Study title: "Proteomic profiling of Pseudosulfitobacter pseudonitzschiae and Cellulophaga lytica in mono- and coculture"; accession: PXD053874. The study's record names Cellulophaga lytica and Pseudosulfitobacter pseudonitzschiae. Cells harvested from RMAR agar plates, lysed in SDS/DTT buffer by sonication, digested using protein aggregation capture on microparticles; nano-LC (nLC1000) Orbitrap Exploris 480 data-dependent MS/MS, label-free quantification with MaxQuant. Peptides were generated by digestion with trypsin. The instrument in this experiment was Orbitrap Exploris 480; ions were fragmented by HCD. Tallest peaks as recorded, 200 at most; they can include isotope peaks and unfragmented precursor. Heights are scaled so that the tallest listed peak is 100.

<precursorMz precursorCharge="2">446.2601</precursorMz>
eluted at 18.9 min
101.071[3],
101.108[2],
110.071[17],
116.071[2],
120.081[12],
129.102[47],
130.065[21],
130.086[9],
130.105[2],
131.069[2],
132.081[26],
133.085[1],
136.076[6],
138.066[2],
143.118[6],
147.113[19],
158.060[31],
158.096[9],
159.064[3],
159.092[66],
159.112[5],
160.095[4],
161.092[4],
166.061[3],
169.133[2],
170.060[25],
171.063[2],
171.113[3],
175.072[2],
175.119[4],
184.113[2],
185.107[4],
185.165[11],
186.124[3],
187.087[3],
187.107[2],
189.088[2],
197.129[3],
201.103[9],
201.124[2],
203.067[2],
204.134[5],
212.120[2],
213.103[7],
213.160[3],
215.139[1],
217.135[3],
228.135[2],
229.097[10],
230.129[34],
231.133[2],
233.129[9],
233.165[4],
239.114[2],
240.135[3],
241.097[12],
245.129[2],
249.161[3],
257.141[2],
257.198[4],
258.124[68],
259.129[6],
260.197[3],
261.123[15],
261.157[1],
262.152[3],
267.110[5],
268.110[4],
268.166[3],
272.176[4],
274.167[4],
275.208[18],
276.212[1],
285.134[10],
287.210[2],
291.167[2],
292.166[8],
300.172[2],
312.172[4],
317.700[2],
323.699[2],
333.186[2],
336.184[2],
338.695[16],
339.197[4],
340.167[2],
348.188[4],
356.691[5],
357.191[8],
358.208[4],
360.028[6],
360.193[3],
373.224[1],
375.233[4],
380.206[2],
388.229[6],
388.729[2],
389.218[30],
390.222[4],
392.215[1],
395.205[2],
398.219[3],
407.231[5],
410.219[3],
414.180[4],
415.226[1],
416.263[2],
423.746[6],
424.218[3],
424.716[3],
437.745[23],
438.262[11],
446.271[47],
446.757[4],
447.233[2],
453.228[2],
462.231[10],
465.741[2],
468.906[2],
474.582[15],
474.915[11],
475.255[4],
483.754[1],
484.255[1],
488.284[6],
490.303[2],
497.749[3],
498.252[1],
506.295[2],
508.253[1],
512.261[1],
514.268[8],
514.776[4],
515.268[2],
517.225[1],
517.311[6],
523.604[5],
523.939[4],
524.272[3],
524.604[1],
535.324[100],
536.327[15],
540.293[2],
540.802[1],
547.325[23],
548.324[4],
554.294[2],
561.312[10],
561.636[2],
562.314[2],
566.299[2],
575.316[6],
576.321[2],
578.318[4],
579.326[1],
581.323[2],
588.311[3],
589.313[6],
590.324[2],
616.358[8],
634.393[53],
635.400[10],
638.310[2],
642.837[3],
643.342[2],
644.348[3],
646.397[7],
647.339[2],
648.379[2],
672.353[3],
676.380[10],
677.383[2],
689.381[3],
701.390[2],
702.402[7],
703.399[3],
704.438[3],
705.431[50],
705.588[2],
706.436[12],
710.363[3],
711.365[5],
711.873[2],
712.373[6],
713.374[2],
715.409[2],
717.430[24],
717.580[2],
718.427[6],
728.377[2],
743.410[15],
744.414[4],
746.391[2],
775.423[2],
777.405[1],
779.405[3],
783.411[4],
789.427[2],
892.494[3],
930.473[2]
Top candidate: WAVPYKK
Confidence: 99%
Chemical formula: C45H66N10O9 | Mass error: +4.7 ppm | Bonds covered: 5 of 6 | From protein: Beta-galactosidase (Celly_0405, F0RIB4) | Location: 699-705 | Residues the ladder does not order: P4-Y5
Annotated peaks: 147.113 -> y1 +K, 275.208 -> y2 +K, 535.324 -> y4 +PY, 268.166 -> y4++, 634.393 -> y5 +V, 317.700 -> y5++, 705.431 -> y6 +A, 258.124 -> b2 +WA, 357.191 -> b3 +V, 129.102 -> y1-H2O, 130.086 -> y1-NH3, 257.198 -> y2-H2O, 517.311 -> y4-H2O, 728.377 -> b6-NH3, 230.129 -> a2, 437.745 -> p-NH3++, 360.193 -> VPY internal, 389.218 -> PYK internal, 488.284 -> VPYK internal, 101.108 -> Imm-K, 136.076 -> Imm-Y, 159.092 -> Imm-W, 130.105 -> y1-H2O iso1, 160.095 -> Imm-W iso1, 231.133 -> a2 iso1, 259.129 -> b2 iso1, 276.212 -> y2 iso1, 390.222 -> PYK internal iso1, 536.327 -> y4 iso1, 635.400 -> y5 iso1, 706.436 -> y6 iso1
Apparently also in the isolation window: VLFHEKPFAHINGSGK, 4+, precursor 445.99. Ions: 204.134 -> y2, 213.160 -> b2, 291.167 -> y3, 348.188 -> y4, 462.231 -> y5, 575.316 -> y6, 712.373 -> y7, 783.411 -> y8, 930.473 -> y9